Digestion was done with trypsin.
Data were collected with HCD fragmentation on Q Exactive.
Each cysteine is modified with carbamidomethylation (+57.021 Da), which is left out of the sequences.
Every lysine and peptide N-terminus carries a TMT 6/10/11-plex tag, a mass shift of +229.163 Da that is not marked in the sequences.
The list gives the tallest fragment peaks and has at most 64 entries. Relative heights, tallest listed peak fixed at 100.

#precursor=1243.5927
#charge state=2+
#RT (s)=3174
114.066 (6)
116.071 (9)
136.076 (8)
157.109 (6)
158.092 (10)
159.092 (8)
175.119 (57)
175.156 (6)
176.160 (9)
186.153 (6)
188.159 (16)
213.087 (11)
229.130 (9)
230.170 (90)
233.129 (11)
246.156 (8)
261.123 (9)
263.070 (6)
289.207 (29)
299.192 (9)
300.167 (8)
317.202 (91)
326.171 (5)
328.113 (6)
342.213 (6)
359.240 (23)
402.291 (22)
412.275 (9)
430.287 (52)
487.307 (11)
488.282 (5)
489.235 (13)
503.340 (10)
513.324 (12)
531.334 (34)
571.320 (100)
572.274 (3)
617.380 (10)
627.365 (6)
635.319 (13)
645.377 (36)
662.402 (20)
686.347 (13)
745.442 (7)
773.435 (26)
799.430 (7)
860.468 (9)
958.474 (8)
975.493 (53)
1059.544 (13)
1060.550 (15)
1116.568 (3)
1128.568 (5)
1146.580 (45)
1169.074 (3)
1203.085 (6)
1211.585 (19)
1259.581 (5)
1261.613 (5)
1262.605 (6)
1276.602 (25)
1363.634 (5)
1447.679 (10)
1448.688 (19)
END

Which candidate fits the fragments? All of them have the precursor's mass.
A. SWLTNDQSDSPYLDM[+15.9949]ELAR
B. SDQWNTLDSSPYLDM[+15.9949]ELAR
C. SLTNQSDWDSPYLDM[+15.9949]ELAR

C.

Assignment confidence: high
Peak labels: {"175.119": "y1", "246.156": "y2", "359.240": "y3", "488.282": "y4", "635.319": "y5", "317.202": "b1", "430.287": "b2", "531.334": "b3", "645.377": "b4", "773.435": "b5", "860.468": "b6", "975.493": "b7", "1276.602": "b9", "1363.634": "b10", "157.109": "y1-H2O", "158.092": "y1-NH3", "229.130": "y2-NH3", "342.213": "y3-NH3", "571.320": "y5-CH4SO", "686.347": "y6-CH4SO", "799.430": "y7-CH4SO", "1059.544": "y9-CH4SO", "1146.580": "y10-CH4SO", "1261.613": "y11-CH4SO", "1447.679": "y12-CH4SO", "412.275": "b2-H2O", "513.324": "b3-H2O", "627.365": "b4-H2O", "958.474": "b7-NH3", "1259.581": "b9-NH3", "289.207": "a1", "402.291": "a2", "503.340": "a3", "617.380": "a4", "745.442": "a5", "1211.585": "precursor-CH4SO++", "233.129": "PY-CO internal", "261.123": "PY internal", "263.070": "DM[+15.9949] internal", "489.235": "PYLD internal", "136.076": "immonium Y", "159.092": "immonium W", "230.170": "tag ion", "1060.550": "y9-CH4SO isotope"}